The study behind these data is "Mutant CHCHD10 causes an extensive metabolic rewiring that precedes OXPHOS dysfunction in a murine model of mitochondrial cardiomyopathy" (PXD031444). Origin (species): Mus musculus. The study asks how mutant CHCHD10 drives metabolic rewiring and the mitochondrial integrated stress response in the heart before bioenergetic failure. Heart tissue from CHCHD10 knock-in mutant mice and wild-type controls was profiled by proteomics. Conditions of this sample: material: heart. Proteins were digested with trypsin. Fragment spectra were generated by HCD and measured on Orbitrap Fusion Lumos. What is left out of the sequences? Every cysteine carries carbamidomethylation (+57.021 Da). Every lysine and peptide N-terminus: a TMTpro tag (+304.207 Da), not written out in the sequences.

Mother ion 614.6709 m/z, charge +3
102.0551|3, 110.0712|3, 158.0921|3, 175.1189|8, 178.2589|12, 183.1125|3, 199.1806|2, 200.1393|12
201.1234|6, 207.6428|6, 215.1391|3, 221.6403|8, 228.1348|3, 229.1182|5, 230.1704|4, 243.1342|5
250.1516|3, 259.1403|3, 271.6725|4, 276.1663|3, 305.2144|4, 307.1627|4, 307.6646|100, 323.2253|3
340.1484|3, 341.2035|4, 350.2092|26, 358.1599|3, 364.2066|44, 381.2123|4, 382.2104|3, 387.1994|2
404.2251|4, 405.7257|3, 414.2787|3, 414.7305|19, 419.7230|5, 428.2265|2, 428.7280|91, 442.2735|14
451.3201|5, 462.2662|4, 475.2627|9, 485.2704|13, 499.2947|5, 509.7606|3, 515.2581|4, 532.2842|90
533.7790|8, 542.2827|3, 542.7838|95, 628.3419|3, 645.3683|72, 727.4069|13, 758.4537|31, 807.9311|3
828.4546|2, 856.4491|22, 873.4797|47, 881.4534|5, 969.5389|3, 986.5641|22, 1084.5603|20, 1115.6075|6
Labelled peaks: 175.1189 y1 +R; 276.1663 y2 +T; 404.2251 y3 +Q; 475.2627 y4 +A; 532.2842 y5 +G; 645.3683 y6 +L; 758.4537 y7 +I; 873.4797 y8 +D; 986.5641 y9 +L; 1115.6075 y10 +E; 442.2735 b1 +H; 221.6403 b1^2; 499.2947 b2 +G; 250.1516 b2^2; 307.6646 b3^2 +D; 727.4069 b4 +L; 364.2066 b4^2; 856.4491 b5 +E; 428.7280 b5^2; 969.5389 b6 +L; 485.2704 b6^2; 1084.5603 b7 +D; 542.7838 b7^2; 158.0921 y1-17; 259.1403 y2-17; 387.1994 y3-17; 515.2581 y5-17; 628.3419 y6-17; 419.7230 b5-18^2; 533.7790 b7-18^2; 414.2787 a1; 828.4546 a5; 201.1234 int. DL-28; 215.1391 int. LE-28; 229.1182 int. DL; 243.1342 int. LE; 340.1484 int. DLE-18; 358.1599 int. DLE; 102.0551 imm. E; 110.0712 imm. H; 305.2144 cleaved tag
Ranking:
1. HGDLELDILGAQTR, probable, 90%
Mods: only the fixed ones; Calculated mass: 1840.9968 Da; Share of listed intensity explained: 85%; Cleavages seen: 13 of 13; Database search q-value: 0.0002; Protein's organism: Mus musculus